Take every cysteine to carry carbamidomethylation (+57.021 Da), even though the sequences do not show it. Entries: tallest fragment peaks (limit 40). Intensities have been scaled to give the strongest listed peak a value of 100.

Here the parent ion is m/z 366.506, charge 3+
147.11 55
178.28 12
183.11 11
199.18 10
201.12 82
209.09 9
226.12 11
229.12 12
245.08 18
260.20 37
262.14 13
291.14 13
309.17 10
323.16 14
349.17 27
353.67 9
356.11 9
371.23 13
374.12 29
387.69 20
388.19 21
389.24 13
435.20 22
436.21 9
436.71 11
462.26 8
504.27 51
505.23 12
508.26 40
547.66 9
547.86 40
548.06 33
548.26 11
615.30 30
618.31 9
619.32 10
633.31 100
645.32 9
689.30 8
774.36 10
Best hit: DLYERCNK (0.90)
Mods: only the fixed ones | Formula: C45H72N14O16S | Theoretical neutral mass: 1096.4971 Da | Intensity explained: 21% | Bond coverage: 3 of 7 | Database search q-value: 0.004 | Neutral mass: 1096.496 Da | Order not shown by the fragments: D1-L2, E4-N7
Interpreted peaks: 147.11 [y1 +K], 353.67 [y5^2], 435.20 [y6^2 +Y], 229.12 [b2 +DL], 689.30 [y5-NH3], 201.12 [a2]
Probably mixed in: DRVHHEPQLSDK [z=4] - 262.14 [y2], 349.17 [y3], 462.26 [y4], 508.26 [b4], 645.32 [b5], 774.36 [b6]

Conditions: Organisms in this study: Homo sapiens and Mus musculus. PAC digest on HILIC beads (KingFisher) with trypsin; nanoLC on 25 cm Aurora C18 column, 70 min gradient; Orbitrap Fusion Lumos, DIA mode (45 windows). Conditions of this sample: genotype: JMJD5 catalytically dead mutant. Enzymatic digestion was performed using trypsin. Recorded with HCD fragmentation (instrument: Orbitrap Fusion Lumos).